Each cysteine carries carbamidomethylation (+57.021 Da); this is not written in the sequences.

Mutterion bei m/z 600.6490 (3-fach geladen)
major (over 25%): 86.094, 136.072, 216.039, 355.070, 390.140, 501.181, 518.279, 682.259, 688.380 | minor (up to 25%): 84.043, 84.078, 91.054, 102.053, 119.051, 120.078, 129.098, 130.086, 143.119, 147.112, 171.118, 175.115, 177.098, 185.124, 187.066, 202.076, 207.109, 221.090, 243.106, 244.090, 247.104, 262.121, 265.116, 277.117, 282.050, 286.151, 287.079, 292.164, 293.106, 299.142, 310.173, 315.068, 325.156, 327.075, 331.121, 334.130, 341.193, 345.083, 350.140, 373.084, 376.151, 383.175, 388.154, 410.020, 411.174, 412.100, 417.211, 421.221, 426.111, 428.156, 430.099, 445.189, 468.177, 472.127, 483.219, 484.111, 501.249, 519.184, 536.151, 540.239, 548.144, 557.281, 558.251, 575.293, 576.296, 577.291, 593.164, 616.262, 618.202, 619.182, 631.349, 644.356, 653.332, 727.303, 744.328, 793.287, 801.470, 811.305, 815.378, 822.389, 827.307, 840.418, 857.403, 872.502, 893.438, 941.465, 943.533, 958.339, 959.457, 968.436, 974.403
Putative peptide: ADINSDQIAAIGITNQR
P(correct): 99%
Elemental formula: C74H126N24O28
Mass error: +4.3 ppm
Explained intensity: 27%
Backbone bonds with an ion: 12 of 16
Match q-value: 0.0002
Measured neutral mass: 1798.925 Da
Order taken from the database: A1-D2, I3-S5, N15-Q16
Peak labels: y1 = 175.115, y3 = 417.211, y4 = 518.279, y5 = 631.349, y6 = 688.380, y7 = 801.470, y8 = 872.502, y9 = 943.533, b2 = 187.066, b5 = 501.249, b6 = 616.262, b7 = 744.328, b8 = 857.403, y2-NH3 = 286.151, b5-H2O = 483.219, b7-NH3 = 727.303, internal SDQ = 331.121, imm(Q-NH3) = 84.043, imm(L/I) = 86.094

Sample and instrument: Enzyme: trypsin.